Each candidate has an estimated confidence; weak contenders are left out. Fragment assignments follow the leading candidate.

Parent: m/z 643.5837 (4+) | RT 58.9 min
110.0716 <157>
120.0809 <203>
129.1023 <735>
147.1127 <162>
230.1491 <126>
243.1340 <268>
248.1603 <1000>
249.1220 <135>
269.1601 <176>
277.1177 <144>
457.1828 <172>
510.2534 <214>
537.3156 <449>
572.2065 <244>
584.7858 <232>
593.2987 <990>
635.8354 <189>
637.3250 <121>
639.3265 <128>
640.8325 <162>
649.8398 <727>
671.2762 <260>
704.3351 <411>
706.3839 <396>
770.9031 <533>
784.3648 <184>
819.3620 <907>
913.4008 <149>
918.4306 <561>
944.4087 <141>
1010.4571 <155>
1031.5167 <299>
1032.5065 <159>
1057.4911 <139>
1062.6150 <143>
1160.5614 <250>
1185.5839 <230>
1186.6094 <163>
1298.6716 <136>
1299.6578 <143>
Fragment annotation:
147.1127  y1
248.1603  y2
510.2534  y4
704.3351  y6
819.3620  y7
918.4306  y8
1031.5167  y9
1160.5614  y10
637.3250  y11^2
1185.5839  b11
593.2987  b11^2
1298.6716  b12
649.8398  b12^2
706.3839  b13^2
770.9031  b14^2
129.1023  y1-H2O
230.1491  y2-H2O
584.7858  b11-NH3^2
640.8325  b12-H2O^2
639.3265  parent-NH3^4
243.1340  int LE
457.1828  int DGHF
110.0716  immonium H
120.0809  immonium F
Possible sequences:
  KLLFGHSTEGDILELVDGHFDTK (90%)
Mass error: +1.6 ppm; Intensity explained: 75%; Backbone bonds with an ion: 10 of 22; Taxon: Homo sapiens

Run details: The sample originates from Homo sapiens. Fragmented by HCD.